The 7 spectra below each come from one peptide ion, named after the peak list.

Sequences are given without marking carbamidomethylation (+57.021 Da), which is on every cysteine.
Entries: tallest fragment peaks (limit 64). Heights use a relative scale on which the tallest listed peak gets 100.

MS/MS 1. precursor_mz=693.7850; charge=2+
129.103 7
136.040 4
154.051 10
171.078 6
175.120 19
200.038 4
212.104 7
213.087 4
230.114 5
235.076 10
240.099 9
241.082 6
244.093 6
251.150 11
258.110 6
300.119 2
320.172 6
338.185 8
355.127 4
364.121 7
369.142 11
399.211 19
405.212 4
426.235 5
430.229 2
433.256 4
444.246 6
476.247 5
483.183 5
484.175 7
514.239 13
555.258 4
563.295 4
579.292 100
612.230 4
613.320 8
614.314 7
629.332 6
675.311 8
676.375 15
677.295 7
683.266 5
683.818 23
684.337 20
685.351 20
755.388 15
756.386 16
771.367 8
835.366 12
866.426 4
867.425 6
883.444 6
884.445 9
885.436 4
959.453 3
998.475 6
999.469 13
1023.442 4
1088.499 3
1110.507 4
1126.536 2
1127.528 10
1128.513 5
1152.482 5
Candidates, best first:
1) SM[Oxidation]ESTPM[Oxidation]DASGNK	0.90
Mods: oxidation on M2 and oxidation on M7
Formula: C52H87N15O25S2
Source protein: ATP-dependent 6-phosphofructokinase 7 (PFK7, Q9C5J7)
Protein's organism: Arabidopsis thaliana
Annotated peaks: {"y8": 835.366, "b2": 235.076, "y8-CH4SO": 771.367, "y1-H2O": 129.103, "b3": 364.121, "b2-CH4SO": 171.078, "y11": 1152.482, "y5": 476.247, "y4": 405.212, "y10": 1023.442, "y10-CH4SO": 959.453, "b3-CH4SO": 300.119}

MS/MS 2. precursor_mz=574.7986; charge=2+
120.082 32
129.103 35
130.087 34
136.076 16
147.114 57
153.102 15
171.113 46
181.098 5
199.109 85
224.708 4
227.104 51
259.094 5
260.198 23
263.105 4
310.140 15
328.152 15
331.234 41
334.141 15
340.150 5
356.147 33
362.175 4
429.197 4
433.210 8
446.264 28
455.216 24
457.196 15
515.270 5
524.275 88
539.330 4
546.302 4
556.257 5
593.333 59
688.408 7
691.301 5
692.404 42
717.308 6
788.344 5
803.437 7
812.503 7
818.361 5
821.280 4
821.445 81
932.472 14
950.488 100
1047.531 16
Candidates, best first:
1) TPEEVFDALK	0.99
Mods: none
Formula: C52H81N11O18
Annotated peaks: {"y8": 950.488, "y9 2+": 524.275, "b2": 199.109, "y7": 821.445, "y5": 593.333, "y1": 147.114, "internal-PE": 227.104, "a2": 171.113, "y6": 692.404, "y3": 331.234, "y1-H2O": 129.103, "y1-NH3": 130.087, "internal-PEE": 356.147, "immonium F": 120.082, "y4": 446.264, "internal-PEEV": 455.216, "y2": 260.198, "internal-FDA": 334.141, "b3": 328.152, "b3-H2O": 310.140, "b4": 457.196, "y8-H2O": 932.472, "internal-VFDA": 433.210, "y7-H2O": 803.437, "internal-PEEVFD": 717.308, "b2-H2O": 181.098, "y9-H2O 2+": 515.270, "b7": 818.361, "internal-EE": 259.094, "internal-VFD": 362.175, "internal-FD": 263.105, "a4": 429.197}

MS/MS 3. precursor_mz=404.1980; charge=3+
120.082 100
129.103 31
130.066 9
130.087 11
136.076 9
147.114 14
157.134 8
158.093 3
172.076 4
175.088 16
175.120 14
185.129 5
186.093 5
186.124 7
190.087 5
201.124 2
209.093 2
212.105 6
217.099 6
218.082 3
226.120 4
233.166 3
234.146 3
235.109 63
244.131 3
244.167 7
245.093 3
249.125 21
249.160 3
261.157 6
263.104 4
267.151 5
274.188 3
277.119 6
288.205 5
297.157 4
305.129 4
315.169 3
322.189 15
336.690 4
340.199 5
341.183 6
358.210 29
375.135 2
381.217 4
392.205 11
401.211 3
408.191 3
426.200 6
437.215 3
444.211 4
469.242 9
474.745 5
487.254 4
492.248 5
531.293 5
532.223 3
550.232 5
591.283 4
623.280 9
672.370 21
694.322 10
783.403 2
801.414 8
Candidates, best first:
1) DFFEGKEPNK	0.99
Mods: none
Formula: C55H79N13O18
Annotated peaks: {"immonium F": 120.082, "a2": 235.109, "y1-H2O": 129.103, "y3": 358.210, "internal-FE-CO": 249.125, "y6": 672.370, "y1": 147.114, "y1-NH3": 130.087, "y7-H2O 2+": 392.205, "y4-H2O": 469.242, "y7": 801.414, "internal-GK": 186.124, "internal-FE": 277.119, "y3-NH3": 341.183, "internal-PN": 212.105, "y2": 261.157, "y8 2+": 474.745, "y3-H2O": 340.199, "b2": 263.104, "y4": 487.254, "internal-EGKE": 444.211, "y6 2+": 336.690, "internal-EGK-H2O": 297.157, "internal-EGK": 315.169, "y4 2+": 244.131, "b2-H2O": 245.093, "y7 2+": 401.211, "y7-H2O": 783.403}

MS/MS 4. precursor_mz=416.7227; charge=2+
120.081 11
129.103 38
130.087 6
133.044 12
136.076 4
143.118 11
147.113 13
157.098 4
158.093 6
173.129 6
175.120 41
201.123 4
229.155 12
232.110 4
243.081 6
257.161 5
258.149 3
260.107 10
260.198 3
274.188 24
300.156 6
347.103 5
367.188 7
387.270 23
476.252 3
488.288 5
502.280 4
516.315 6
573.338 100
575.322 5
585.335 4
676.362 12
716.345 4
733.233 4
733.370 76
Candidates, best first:
1) VCGELVR	0.99
Mods: only the fixed ones
Formula: C34H61N11O11S
Annotated peaks: {"y5": 573.338, "y6": 733.370, "y1": 175.120, "y2": 274.188, "y3": 387.270, "immonium C(cam)": 133.044, "b2": 260.107, "y6 2+": 367.188, "y4": 516.315, "y1-NH3": 158.093, "internal-GEL": 300.156, "y2-NH3": 257.161, "internal-CGE": 347.103, "y6-NH3": 716.345, "a2": 232.110}

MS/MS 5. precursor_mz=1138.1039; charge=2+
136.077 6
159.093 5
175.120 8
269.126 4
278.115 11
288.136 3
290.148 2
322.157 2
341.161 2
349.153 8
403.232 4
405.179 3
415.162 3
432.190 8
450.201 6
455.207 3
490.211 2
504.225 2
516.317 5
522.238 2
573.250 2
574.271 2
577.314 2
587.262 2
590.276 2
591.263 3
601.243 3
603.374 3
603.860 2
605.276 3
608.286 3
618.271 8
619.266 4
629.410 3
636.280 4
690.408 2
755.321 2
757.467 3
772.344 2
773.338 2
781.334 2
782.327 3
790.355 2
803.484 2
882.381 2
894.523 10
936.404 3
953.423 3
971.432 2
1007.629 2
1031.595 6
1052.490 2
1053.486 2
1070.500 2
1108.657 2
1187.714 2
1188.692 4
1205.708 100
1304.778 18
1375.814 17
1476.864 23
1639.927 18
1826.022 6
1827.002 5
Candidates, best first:
1) YNATWYTAVPTIHQIILDR	0.99
Mods: none
Formula: C106H159N27O29
Annotated peaks: {"y10": 1205.708, "y13": 1476.864, "y11": 1304.778, "y14": 1639.927, "y12": 1375.814, "b2": 278.115, "y7": 894.523, "b4-H2O": 432.190, "b3": 349.153, "b5-H2O": 618.271, "y1": 175.120, "immonium Y": 136.077, "b4": 450.201, "y15": 1826.022, "immonium W": 159.093, "y4": 516.317, "y3": 403.232, "y10-NH3": 1188.692, "b5": 636.280, "b8-H2O": 953.423, "y6": 757.467, "internal-TW": 288.136, "a5": 608.286, "b6-NH3": 782.327, "b6-H2O": 781.334, "b9-H2O iso1": 1053.486, "b9-H2O": 1052.490, "y9": 1108.657, "b8": 971.432, "internal-ATWY": 522.238, "b7-H2O": 882.381, "internal-PTIHQ": 577.314, "y2": 290.148, "b9": 1070.500}

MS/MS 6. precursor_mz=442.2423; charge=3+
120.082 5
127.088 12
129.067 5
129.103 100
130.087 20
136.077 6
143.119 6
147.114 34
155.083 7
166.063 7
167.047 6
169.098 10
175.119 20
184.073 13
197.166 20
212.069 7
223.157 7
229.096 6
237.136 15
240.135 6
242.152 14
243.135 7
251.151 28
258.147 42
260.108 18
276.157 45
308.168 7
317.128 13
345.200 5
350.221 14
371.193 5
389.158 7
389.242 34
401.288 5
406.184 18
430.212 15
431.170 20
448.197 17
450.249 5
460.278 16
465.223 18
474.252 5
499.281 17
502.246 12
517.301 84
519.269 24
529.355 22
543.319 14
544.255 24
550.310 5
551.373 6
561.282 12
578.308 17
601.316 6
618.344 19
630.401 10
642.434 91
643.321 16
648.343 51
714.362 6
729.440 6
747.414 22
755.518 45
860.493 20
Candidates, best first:
1) NNVHLVMGAIEK	0.99
Mods: none
Formula: C57H97N17O17S
Annotated peaks: {"y1-H2O": 129.103, "y5": 517.301, "y6": 648.343, "y2": 276.157, "y2-H2O": 258.147, "y3": 389.242, "y1": 147.114, "y7": 747.414, "y8": 860.493, "y1-NH3": 130.087, "b4": 465.223, "internal-MGA": 260.108, "y9 2+": 499.281, "b4-NH3": 448.197, "b5": 578.308, "y4": 460.278, "internal-VHL": 350.221, "internal-GAI": 242.152, "b5-NH3": 561.282, "b2-NH3": 212.069, "b2": 229.096, "internal-GAIE": 371.193, "a5": 550.310}

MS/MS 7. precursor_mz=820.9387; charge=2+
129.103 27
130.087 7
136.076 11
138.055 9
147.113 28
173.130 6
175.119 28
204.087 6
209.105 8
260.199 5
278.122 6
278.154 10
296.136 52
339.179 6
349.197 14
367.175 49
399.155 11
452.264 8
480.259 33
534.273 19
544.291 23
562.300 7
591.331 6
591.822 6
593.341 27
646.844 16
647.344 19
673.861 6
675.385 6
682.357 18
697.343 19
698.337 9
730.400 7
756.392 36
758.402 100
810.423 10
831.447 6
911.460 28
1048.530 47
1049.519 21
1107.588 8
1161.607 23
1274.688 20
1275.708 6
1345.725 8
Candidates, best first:
1) TGHALLHTLYGQAMK	0.99
Mods: none
Formula: C73H117N21O20S
Annotated peaks: {"b3": 296.136, "b4": 367.175, "y9": 1048.530, "b5": 480.259, "y8": 911.460, "y1": 147.113, "b6": 593.341, "y1-H2O": 129.103, "y10": 1161.607, "y11": 1274.688, "y5": 534.273, "y6": 697.343, "b12 2+ iso1": 647.344, "b13 2+": 682.357, "b12 2+": 646.844, "y3": 349.197, "immonium Y": 136.076, "y2": 278.154, "y7": 810.423, "internal-HA": 209.105, "b10": 1107.588, "a5": 452.264, "y12": 1345.725, "b7": 730.400, "y1-NH3": 130.087, "a4": 339.179, "b8": 831.447, "b3-H2O": 278.122}

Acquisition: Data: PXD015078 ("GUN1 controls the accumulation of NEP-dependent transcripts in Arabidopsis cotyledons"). Biological source: Arabidopsis thaliana. Enzyme used for proteolysis: trypsin. What were the spectra measured on? Q Exactive.